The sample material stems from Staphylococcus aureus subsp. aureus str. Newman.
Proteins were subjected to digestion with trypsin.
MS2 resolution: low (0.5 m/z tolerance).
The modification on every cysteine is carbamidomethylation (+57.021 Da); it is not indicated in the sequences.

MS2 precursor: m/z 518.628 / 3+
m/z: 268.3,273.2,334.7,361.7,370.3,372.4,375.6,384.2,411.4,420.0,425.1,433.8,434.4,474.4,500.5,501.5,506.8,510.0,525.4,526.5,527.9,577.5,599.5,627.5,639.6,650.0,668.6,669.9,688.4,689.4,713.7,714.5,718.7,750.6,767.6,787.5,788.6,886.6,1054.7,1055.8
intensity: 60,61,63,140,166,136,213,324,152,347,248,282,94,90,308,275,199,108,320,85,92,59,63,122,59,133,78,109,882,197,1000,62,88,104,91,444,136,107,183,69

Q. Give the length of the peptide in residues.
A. Its length is 15 residues.

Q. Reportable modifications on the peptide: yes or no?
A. Nope.

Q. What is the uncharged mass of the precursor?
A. First m/z − 1.00728, then × 3: 1552.862 Da.

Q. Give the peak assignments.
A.
273.2: b(3)
334.7: b(7) 2+
384.2: b(8) 2+
433.8: b(9) 2+
500.5: b(5)
525.4: y(5)
526.5: y(5) M+1
527.9: y(10) 2+
577.5: y(11) 2+
668.6: b(7)
669.9: y(13) 2+
688.4: y(6)
689.4: y(6) M+1
713.7: y(14) 2+
750.6: b(8)-NH3
767.6: b(8)
787.5: y(7)
788.6: y(7) M+1
886.6: y(8)
1054.7: y(10)
1055.8: y(10) M+1

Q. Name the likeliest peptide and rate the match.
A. KSGKVPAVVYGYGTK
Posterior probability: 99%

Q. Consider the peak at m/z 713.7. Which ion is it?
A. The peak at m/z 713.7 is the ion y(14) 2+, which here means the last 14 residues (SGKVPAVVYGYGTK), charge 2+.

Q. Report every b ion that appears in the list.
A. b3, b5, b7, b8 and b9.

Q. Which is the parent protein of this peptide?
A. Large ribosomal subunit protein bL25 (rplY, Q99WA2), residues 23 to 37.